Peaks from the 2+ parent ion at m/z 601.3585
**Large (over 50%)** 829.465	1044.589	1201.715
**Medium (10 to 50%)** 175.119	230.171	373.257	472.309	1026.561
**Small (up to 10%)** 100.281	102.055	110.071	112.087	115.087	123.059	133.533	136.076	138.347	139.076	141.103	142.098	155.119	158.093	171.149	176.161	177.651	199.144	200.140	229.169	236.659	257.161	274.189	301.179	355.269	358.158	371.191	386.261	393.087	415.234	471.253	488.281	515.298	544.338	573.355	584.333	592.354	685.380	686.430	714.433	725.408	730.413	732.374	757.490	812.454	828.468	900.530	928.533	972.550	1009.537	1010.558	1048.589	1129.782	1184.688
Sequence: NK[TMT6plex]ELDVVR
Probability: 0.99
PTMs: a TMT 6/10/11-plex tag on K2
Molecular formula: C49[13C]4H93N14[15N]O16
Precursor error: -0.4 ppm
Intensity explained: 57%
Bonds covered: 6 of 7
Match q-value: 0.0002
From protein: Formin-like protein 2 (Fmnl2, A2APV2)
Stretches of unproven order: E3-L4
Matched peaks: 102.055 = immonium E, 112.087 = immonium R-17, 158.093 = y1-17, 175.119 = y1, 230.171 = whole tag, 257.161 = y2-17, 274.189 = y2, 373.257 = y3, 415.234 = b5(2+), 471.253 = y4-17, 472.309 = b2, 488.281 = y4, 544.338 = y7(2+), 573.355 = a3, 592.354 = prec-18(2+), 714.433 = b4, 730.413 = y6, 829.465 = b5, 928.533 = b6, 1201.715 = prec

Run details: Biological source: Mus musculus. Conditions of this sample: material: brain myelin; mixed conditions: wild type and FA2H knockout at 6, 13 and 17 months. Digestion of the proteins employed trypsin. The instrument in this experiment was LTQ Orbitrap Velos. The peak lists were processed by MaxQuant, which moves fragments of known charge to their 1+ m/z.